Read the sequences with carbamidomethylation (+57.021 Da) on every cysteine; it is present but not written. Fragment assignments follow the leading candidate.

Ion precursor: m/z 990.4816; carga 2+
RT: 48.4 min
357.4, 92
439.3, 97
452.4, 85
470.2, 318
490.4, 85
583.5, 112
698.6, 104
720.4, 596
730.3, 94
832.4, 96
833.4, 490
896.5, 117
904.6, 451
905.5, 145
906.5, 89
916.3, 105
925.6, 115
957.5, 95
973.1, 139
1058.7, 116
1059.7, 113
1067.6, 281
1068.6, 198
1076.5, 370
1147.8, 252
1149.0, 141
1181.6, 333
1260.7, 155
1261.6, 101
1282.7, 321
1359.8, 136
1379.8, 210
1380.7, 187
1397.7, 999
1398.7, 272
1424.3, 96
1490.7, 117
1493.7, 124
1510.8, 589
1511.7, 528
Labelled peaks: {"y(4)": 490.4, "y(6)": 720.4, "y(7)": 833.4, "y(8)": 904.6, "y(9)": 1067.6, "y(10)": 1181.6, "y(11)": 1282.7, "y(12)": 1397.7, "y(13)": 1510.8, "b(5)": 470.2, "b(6)": 583.5, "b(7)": 698.6, "b(10)": 1076.5, "b(11)": 1147.8, "b(12)": 1260.7, "b(14)": 1490.7, "y(12)-H2O": 1379.8, "y(13)-NH3": 1493.7, "b(5)-H2O": 452.4, "b(9)-NH3": 896.5, "y(8) 13C": 905.5, "y(9) 13C": 1068.6, "b(12) 13C": 1261.6, "y(12) 13C": 1398.7, "y(13) 13C": 1511.7}
Best match: LADAVIDTNYALDDSLDR, 0.99
Calculated mass: 1978.9484 Da
Error: +0.1 ppm
Matched intensity: 81%
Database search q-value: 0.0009
From protein: Vinculin (ACA1_232820, L8H0Z3)
Protein's organism: Acanthamoeba castellanii
Order taken from the database: L1-V5, S15-R18

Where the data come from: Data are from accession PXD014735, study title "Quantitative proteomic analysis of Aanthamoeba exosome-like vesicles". Sampled organism(s): Acanthamoeba castellanii. Sample details: strain: ATCC 30010; material: extracellular vesicles from culture supernatant; medium: PYG medium (proteose peptone yeast extract glucose); extract: exosome-like vesicle protein, trypsin digest, desalted. Protein cleavage by trypsin. Instrument: LTQ Orbitrap (fragmentation by CID). Low-resolution MS/MS; allow 0.5 m/z on fragment masses.